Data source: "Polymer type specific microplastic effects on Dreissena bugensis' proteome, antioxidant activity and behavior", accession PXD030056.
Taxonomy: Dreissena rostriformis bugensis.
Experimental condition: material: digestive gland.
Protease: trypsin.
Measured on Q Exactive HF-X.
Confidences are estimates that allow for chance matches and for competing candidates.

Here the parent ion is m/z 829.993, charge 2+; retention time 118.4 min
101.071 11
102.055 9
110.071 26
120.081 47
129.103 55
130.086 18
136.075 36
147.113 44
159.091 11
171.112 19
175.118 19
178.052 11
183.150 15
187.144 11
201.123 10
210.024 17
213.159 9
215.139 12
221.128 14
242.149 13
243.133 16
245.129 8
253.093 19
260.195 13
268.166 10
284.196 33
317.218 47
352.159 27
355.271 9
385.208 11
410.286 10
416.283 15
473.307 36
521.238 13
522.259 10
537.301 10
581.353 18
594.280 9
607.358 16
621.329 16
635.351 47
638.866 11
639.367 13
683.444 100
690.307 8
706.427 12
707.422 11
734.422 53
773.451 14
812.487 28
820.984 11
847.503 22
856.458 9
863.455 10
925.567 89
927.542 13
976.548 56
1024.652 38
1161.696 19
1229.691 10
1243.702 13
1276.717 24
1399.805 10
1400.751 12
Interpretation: not identified